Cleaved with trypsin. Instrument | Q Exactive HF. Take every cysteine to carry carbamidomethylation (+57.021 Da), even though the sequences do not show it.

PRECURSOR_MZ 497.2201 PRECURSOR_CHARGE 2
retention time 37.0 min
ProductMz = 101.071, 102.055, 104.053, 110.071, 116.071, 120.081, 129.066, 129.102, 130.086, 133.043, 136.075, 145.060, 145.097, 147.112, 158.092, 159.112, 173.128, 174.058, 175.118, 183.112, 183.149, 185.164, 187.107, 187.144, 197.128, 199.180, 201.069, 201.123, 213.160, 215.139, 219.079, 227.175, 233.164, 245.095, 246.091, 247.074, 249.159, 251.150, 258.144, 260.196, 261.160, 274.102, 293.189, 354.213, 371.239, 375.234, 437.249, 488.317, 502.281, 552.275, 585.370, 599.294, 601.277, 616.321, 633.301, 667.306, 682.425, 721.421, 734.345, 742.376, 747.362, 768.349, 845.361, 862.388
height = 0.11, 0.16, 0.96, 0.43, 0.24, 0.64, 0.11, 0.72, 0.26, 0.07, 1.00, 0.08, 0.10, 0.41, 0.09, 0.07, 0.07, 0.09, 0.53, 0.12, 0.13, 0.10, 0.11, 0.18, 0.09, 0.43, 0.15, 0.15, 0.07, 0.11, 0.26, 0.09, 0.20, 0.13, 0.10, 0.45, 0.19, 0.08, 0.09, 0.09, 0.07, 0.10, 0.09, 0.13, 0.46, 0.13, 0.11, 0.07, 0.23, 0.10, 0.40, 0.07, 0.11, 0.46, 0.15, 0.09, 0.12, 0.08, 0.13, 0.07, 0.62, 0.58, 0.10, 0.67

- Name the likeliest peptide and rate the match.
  {"MDMNMPVR": "confident, 99%"}

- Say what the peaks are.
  [(175.118, "y1"), (371.239, "y3"), (502.281, "y4"), (616.321, "y5"), (747.362, "y6"), (862.388, "y7"), (247.074, "b2"), (158.092, "y1-17"), (354.213, "y3-17"), (599.294, "y5-17"), (845.361, "y7-17"), (219.079, "a2"), (104.053, "imm M")]

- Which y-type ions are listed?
  y1, y3, y4, y5, y6 and y7.